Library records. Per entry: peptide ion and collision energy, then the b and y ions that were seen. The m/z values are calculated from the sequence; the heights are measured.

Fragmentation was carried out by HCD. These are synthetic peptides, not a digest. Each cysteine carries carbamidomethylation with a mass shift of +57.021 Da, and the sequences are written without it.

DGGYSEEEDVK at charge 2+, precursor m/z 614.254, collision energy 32
147.113|130 [y1] 173.056|220 [b2] 230.077|380 [b3] 246.181|230 [y2] 361.208|90 [y3]
393.140|50 [b4] 418.188|10 [y7 2+] 480.173|20 [b5] 490.251|90 [y4] 499.719|30 [y8 2+]
619.293|170 [y5] 748.336|230 [y6] 835.368|999 [y7] 998.431|140 [y8] 1055.453|80 [y9]

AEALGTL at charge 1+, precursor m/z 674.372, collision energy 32
132.102|30 [y1] 201.087|430 [b2] 233.150|70 [y2] 272.124|999 [b3] 290.171|50 [y3]
403.255|30 [y4] 442.230|50 [b5] 474.292|30 [y5] 543.277|50 [b6]

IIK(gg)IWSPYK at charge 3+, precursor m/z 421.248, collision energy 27
147.113|350 [y1] 204.118|100 [y3 2+] 227.175|410 [b2] 235.160|70 [b3 2+] 310.176|200 [y2]
407.229|999 [y3] 469.313|280 [b3] 494.261|979 [y4] 518.285|240 [y7 2+] 574.827|230 [y8 2+]
582.397|110 [b4] 680.340|699 [y5] 793.424|300 [y6]